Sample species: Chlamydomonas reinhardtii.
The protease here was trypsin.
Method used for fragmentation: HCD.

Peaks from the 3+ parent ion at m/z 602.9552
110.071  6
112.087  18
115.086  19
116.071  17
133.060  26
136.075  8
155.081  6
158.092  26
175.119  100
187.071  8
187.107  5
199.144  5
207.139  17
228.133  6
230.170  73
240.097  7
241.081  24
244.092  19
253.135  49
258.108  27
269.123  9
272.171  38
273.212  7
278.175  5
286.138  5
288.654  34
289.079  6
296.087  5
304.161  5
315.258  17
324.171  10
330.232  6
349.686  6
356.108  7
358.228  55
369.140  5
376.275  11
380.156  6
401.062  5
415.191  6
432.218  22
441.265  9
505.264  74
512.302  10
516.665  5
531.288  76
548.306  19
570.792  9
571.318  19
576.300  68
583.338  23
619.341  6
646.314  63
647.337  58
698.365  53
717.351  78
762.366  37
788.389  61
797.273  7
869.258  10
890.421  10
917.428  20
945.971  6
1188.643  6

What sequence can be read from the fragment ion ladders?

Since the precursor at m/z 602.9552 has charge 3+, its neutral mass is 1805.844 Da.

The y series is read from the C-terminus and starts from water plus a proton (19.018):
y1 175.119: +156.101 = R
y2 304.161: +129.042 = E
y3 432.218: +128.057 = Q
y4 531.288: +99.070 = V
y5 646.314: +115.026 = D
y6 717.351: +71.037 = A
y7 788.389: +71.038 = A
y8 917.428: +129.039 = E
Difference between MH+ and the last y ion: 889.42 = residues left unassigned

b ions read from the N-terminal end; the starting point is a proton (1.007):
b1 358.228: +357.221 = Q with the terminal +229.16
b2 505.264: +147.036 = M(+15.99)
b3 576.300: +71.036 = A
b4 647.337: +71.037 = A
b5 762.366: +115.029 = D
b6 890.421: +128.055 = Q

The matched peptide reads (tmt)-QM(ox)AADQEAADVQER and has a calculated mass of 1805.842 Da.

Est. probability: 0.99
Interpreted peaks: 175.119 y1, 304.161 y2, 432.218 y3, 531.288 y4, 646.314 y5, 717.351 y6, 788.389 y7, 917.428 y8, 358.228 b1, 505.264 b2, 576.300 b3, 647.337 b4, 762.366 b5, 890.421 b6, 158.092 y1-17, 415.191 y3-17, 441.265 b2-64, 512.302 b3-64, 583.338 b4-64, 698.365 b5-64, 330.232 a1, 548.306 a3, 619.341 a4, 187.071 internal AD, 228.133 internal VQ, 240.097 internal QE-18, 244.092 internal DQ, 258.108 internal QE, 286.138 internal ADV, 112.087 imm(R-17), 230.170 intact tag